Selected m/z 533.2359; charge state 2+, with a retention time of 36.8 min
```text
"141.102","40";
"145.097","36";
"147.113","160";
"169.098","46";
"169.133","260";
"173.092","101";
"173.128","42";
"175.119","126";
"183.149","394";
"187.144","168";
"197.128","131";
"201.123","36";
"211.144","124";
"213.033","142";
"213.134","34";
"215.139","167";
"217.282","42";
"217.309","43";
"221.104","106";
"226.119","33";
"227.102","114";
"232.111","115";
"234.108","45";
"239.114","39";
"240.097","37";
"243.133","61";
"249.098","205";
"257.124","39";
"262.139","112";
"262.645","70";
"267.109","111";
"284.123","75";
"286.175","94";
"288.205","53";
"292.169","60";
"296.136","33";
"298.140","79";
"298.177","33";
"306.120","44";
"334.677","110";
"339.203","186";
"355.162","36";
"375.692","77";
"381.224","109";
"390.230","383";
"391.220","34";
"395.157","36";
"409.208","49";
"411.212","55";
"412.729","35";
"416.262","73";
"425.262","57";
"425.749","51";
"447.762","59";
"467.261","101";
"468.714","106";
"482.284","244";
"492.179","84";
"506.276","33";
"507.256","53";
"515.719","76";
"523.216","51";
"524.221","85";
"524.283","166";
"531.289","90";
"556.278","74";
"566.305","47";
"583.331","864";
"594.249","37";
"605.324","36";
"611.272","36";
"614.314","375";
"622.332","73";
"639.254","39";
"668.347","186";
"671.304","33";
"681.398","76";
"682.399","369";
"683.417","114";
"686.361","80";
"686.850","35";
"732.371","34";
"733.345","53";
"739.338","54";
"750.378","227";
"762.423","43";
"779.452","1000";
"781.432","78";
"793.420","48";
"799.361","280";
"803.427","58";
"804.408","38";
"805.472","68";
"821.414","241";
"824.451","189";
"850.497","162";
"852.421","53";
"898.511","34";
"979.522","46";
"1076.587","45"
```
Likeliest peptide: EHGADFFDK
Confidence in the match: 90%
Error: +0.9 ppm
Intensity explained: 12%
Bonds covered: 7 of 8
Protein: BRISC complex subunit Abraxas 2 (ABRAXAS2, A6QLR3)
Location: 191-199
Species: Bos taurus
Observed mass: 1064.457 Da
Stretches of unproven order: G3-A4
Fragment matches: y_1 (147.113); a_2 (239.114); b_2-18 (249.098); y_2 (262.139); b_2 (267.109); a_3 (296.136); b_3-18 (306.120); y_3 (409.208); y_8(2+) (468.714); b_5-18 (492.179); y_4 (556.278); b_6-18 (639.254); y_5 (671.304); y_7 (799.361)

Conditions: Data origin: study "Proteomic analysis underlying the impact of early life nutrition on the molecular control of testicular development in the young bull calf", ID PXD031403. Taxon: Bos taurus. Recorded for this sample: material: testes parenchyma. Enzyme used for proteolysis: trypsin. Data were collected with HCD fragmentation on Q Exactive.